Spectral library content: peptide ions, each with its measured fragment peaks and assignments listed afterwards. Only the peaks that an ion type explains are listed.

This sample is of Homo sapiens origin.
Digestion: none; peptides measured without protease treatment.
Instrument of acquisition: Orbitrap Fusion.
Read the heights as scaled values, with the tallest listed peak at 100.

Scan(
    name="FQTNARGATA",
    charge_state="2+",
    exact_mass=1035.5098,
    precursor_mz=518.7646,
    peak_list={
    120.081: (22, "imm. F"),
    191.103: (2, "y2"),
    259.108: (2, "b2-NH3"),
    276.135: (7, "b2"),
    475.263: (1, "y5"),
    546.300: (2, "y6"),
    660.344: (6, "y7"),
    743.379: (2, "y8-H2O"),
    761.389: (40, "y8"),
    846.422: (4, "b8"),
    871.439: (2, "y9-H2O"),
    872.421: (6, "y9-NH3"),
    889.448: (3, "y9"),
    929.456: (2, "b9-H2O"),
    947.470: (4, "b9"),
    1036.518: (100, "parent")
}
)
Conf.: 0.99

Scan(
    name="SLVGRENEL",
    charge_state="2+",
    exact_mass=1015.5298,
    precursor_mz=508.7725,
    peak_list={
    86.096: (14, "imm. L/I"),
    87.055: (2, "imm. N"),
    102.055: (2, "imm. E"),
    132.102: (5, "y1"),
    173.129: (47, "a2"),
    201.124: (22, "b2"),
    243.135: (3, "y2-H2O"),
    244.093: (1, "internal-EN"),
    300.192: (4, "b3"),
    313.199: (2, "internal-VGR"),
    434.714: (1, "b8-NH3^2"),
    513.315: (1, "b5"),
    642.358: (1, "b6"),
    660.332: (2, "y5"),
    699.343: (1, "y6-H2O"),
    700.328: (3, "y6-NH3"),
    717.354: (43, "y6"),
    756.401: (6, "b7"),
    798.411: (2, "y7-H2O"),
    799.398: (7, "y7-NH3"),
    816.422: (100, "y7"),
    857.448: (5, "a8"),
    868.419: (2, "b8-NH3"),
    885.443: (29, "b8"),
    929.507: (2, "y8"),
    1016.539: (100, "parent")
}
)
Conf.: 0.99

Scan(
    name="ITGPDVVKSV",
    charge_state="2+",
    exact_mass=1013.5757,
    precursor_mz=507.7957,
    peak_list={
    84.081: (5, "imm. K-NH3"),
    86.096: (25, "imm. L/I"),
    187.144: (8, "a2"),
    197.128: (2, "b2-H2O"),
    205.118: (2, "y2"),
    215.139: (5, "b2"),
    270.109: (3, "internal-GPD"),
    312.156: (2, "internal-PDV"),
    316.187: (2, "y3-NH3"),
    333.214: (3, "y3"),
    369.176: (2, "internal-GPDV"),
    432.281: (2, "y4"),
    440.251: (2, "b9-H2O^2"),
    451.255: (2, "y9^2"),
    654.383: (9, "a7"),
    682.372: (2, "b7"),
    743.432: (7, "y7"),
    800.453: (19, "y8"),
    883.487: (9, "y9-H2O"),
    897.502: (5, "b9"),
    901.498: (6, "y9"),
    1014.583: (100, "parent")
}
)
Conf.: 0.99